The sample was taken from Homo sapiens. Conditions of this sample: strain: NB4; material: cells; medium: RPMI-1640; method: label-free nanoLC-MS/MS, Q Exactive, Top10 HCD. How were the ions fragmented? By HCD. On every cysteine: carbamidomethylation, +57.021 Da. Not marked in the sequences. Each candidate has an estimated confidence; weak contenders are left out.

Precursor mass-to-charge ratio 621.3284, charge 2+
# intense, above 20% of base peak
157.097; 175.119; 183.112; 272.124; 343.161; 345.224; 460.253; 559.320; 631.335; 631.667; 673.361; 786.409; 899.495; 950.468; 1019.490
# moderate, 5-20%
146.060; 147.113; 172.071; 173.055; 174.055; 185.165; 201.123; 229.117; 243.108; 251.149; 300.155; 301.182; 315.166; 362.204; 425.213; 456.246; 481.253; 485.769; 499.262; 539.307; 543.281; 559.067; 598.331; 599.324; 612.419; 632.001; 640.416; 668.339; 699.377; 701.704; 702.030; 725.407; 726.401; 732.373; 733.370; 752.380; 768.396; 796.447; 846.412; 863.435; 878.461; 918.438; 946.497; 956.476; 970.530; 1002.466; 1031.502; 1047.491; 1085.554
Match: (+43.01)-LDALSTVHSQK 0.99
Formula: C52H88N16O19
Monoisotopic mass: 1240.6412 Da
Bond coverage: 9 of 10
Source protein: Ribosome biogenesis protein BMS1 homolog (BMS1, Q14692)
Location: 1211-1221
Organism: Homo sapiens
Neutral mass: 1240.642 Da
Stretches of unproven order: S9-Q10
Peak identities:
mz,ion
147.11,y1
157.10,b1
272.12,b2
300.16,int. DAL
315.17,a3
343.16,b3
362.20,y3
425.21,int. STVH
456.25,b4
481.25,y4-18
485.77,y9^2
499.26,y4
543.28,b5
598.33,y5
699.38,y6
768.40,y7-18
786.41,y7
899.50,y8
970.53,y9
1085.55,y10